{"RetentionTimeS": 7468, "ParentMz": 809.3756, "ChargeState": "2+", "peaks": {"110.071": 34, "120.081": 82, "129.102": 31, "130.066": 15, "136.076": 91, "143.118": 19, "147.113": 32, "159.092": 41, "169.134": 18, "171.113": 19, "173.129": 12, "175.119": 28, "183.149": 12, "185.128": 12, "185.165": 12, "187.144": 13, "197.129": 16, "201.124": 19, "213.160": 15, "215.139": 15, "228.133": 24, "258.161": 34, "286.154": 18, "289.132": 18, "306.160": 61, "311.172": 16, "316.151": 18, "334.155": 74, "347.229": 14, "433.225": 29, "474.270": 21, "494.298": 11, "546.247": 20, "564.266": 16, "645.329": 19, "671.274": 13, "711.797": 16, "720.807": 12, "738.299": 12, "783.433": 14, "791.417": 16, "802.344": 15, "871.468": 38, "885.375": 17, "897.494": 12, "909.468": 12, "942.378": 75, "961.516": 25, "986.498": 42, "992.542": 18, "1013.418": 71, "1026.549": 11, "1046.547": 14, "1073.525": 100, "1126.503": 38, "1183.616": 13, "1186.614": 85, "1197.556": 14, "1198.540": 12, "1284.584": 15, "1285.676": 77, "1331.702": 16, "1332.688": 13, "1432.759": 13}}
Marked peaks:
mz,ion
175.119,y1
474.270,y4
738.299,y6
885.375,y7
942.378,y8
1013.418,y9
1126.503,y10
1197.556,y11
1284.584,y12
171.113,b2
286.154,y2-H2O
143.118,a2
120.081,imm(F)
136.076,imm(Y)
Putative peptide: GLYSALAGFC[+45.9877]DIGER (99%)
PTMs: methylthio (MMTS) blocking on C10
Elemental formula: C70H108N18O22S2
Calculated monoisotopic mass: 1616.7327 Da
Mass error: +2.4 ppm
Explained intensity: 30%
Bond coverage: 10 of 14
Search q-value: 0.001
Observed mass: 1616.737 Da

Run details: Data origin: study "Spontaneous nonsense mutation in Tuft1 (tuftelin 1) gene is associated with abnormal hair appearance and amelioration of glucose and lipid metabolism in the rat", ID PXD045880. This sample is of Rattus norvegicus origin. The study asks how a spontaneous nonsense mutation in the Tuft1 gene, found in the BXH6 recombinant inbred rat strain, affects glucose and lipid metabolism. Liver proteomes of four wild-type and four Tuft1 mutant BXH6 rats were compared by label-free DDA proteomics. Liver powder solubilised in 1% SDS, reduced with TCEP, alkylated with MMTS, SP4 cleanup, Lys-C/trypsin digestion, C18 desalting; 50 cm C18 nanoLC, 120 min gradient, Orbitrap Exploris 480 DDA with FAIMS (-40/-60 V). Experimental condition: strain: BXH6 recombinant inbred; material: liver; genotype: wild type. The peptides come from proteins digested with trypsin. Precursors were fragmented using HCD; instrument: Orbitrap Exploris 480.